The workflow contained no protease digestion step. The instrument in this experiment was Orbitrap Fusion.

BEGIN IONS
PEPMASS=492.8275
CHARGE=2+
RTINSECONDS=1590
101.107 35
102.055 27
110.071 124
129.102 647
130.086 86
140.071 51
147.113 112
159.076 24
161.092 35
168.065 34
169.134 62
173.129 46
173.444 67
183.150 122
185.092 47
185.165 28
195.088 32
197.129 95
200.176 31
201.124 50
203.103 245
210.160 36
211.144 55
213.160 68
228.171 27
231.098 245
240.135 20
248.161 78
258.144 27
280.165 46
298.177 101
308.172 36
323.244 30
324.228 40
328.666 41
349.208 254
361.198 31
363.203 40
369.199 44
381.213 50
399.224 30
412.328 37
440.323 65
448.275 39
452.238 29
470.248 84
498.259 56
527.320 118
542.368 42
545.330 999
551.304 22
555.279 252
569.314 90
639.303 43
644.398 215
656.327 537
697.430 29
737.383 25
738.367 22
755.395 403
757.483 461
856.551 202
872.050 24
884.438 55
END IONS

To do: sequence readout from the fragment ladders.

The precursor at m/z 492.8275, charge 2+, has a neutral mass of 983.640 Da.

y ladder, read from the C-terminal end, beginning with water plus a proton (19.018):
y1 147.113: +128.095 = K
y2 248.161: +101.048 = T
y3 349.208: +101.047 = T
y4 448.275: +99.067 = V
y5 545.330: +97.055 = P
y6 644.398: +99.068 = V
y7 757.483: +113.085 = L/I
y8 856.551: +99.068 = V
From the final y ion to the full peptide (MH+): 128.10 = K

The b-ion series, read from the N-terminus, with a start of 1.007 (one proton):
b2 228.171: +227.164 = maybe K + V; order not shown
b4 440.323: +212.152 = maybe L/I + V; order not shown

Match = KVLVPVTTK, mass (calc.) = 983.638 Da. These steps cannot tell L from I.

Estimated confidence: 0.99
Assignments: 101.107 [a1], 129.102 [y1-H2O], 130.086 [y1-NH3], 147.113 [y1], 169.134 [internal VP-CO], 173.129 [internal VT-CO], 185.092 [internal TT-H2O], 185.165 [internal VL-CO], 197.129 [internal VP], 200.176 [a2], 201.124 [internal VT], 203.103 [internal TT], 210.160 [b2-H2O], 211.144 [b2-NH3], 213.160 [internal VL], 228.171 [b2], 248.161 [y2], 280.165 [internal PVT-H2O], 298.177 [internal PVT], 323.244 [b3-H2O], 324.228 [b3-NH3], 349.208 [y3], 399.224 [internal PVTT], 412.328 [a4], 440.323 [b4], 448.275 [y4], 527.320 [y5-H2O], 545.330 [y5], 644.398 [y6], 757.483 [y7], 856.551 [y8]